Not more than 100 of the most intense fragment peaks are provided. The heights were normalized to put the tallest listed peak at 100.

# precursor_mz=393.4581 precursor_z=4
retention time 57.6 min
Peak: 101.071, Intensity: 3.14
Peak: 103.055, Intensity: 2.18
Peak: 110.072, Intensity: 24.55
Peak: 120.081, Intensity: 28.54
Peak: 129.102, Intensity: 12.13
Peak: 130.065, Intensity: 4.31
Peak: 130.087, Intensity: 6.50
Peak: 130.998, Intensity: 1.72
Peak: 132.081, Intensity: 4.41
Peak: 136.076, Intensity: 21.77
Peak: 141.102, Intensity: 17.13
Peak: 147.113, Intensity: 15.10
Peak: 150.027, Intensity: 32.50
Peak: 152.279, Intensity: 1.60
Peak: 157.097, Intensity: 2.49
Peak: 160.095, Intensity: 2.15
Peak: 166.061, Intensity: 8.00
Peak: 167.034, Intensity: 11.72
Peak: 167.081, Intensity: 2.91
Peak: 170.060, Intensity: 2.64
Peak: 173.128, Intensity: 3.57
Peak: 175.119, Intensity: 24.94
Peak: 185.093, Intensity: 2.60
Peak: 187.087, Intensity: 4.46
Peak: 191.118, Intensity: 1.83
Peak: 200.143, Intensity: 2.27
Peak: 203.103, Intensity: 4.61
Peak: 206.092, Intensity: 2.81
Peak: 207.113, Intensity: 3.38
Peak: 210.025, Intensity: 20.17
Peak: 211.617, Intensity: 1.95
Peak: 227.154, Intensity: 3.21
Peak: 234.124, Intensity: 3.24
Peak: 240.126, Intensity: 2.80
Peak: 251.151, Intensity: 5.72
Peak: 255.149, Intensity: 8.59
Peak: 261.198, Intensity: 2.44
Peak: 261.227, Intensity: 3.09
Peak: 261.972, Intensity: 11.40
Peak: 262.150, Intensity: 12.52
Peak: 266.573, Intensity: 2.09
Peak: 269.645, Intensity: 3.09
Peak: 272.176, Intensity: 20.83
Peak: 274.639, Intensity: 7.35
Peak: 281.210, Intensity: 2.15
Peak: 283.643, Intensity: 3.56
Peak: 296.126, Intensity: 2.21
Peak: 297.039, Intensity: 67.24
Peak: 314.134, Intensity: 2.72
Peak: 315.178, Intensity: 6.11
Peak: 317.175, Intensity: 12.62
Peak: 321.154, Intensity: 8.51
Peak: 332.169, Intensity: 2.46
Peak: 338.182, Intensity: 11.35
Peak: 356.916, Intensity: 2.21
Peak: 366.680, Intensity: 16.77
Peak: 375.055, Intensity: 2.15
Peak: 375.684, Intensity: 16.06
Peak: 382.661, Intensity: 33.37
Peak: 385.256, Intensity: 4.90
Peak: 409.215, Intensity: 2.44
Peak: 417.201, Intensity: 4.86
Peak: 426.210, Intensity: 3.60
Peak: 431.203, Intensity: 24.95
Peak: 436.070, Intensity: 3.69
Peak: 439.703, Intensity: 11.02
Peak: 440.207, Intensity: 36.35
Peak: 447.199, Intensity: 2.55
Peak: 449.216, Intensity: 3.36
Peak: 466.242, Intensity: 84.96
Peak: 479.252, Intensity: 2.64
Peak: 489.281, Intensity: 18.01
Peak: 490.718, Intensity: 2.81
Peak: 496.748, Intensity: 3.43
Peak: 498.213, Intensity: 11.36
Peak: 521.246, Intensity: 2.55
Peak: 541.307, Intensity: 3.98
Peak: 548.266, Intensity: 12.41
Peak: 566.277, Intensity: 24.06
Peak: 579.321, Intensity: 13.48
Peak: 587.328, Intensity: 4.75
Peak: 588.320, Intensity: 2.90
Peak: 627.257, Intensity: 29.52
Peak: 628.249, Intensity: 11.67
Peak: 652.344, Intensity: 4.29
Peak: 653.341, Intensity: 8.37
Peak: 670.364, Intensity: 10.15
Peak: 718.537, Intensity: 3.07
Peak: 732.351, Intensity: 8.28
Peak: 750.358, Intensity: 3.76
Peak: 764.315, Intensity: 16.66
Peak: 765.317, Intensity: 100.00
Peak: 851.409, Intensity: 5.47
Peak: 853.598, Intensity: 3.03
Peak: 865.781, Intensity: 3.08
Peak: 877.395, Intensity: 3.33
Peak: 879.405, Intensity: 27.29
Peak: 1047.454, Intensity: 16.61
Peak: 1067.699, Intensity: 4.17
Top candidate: RQHGSPSELIGAYR (firm, 99%)
Modified residues: none
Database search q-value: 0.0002
From protein: Dynein, axonemal, heavy chain 3, isoform D (Dnah3, Q9VZ77)
Position in protein: 199-212
Species: Drosophila melanogaster
Neutral mass: 1569.803 Da
Order taken from the database: R1-H3
Annotated peaks: 466.242 is y4, 440.207 is b8(2+), 879.405 is b8, 431.203 is b8-18(2+), 175.119 is y1, 110.072 is Imm-H, 566.277 is b5, 136.076 is Imm-Y, 366.680 is b7-18(2+), 375.684 is b7(2+), 579.321 is y5, 548.266 is b5-18, 338.182 is y2, 321.154 is y2-17, 732.351 is b7-18, 274.639 is b5-18(2+), 851.409 is a8, 203.103 is b3-17(2+), 750.358 is b7, 283.643 is b5(2+), 496.748 is b9(2+), 449.216 is y4-17, 101.071 is Imm-Q, 240.126 is b4(2+), 314.134 is PSE internal, 479.252 is b4, 332.169 is b6(2+), 409.215 is y3, 296.126 is PSE-18 internal, 211.617 is b3(2+)
Further peaks fit a co-eluting peptide: LWIHEC(+57.02)YR (3+), giving 498.213 is y3, 627.257 is y4, 764.315 is y5, 877.395 is y6

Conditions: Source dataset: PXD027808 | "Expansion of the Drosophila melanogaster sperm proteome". Biological source: Drosophila melanogaster. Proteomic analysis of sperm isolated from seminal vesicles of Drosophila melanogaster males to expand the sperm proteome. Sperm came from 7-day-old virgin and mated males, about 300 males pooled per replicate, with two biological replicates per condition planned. Conditions of this sample: strain: w1118; material: sperm from seminal vesicles; time: 7 days old; medium: cornmeal medium. Digested with trypsin. Instrument | Q Exactive.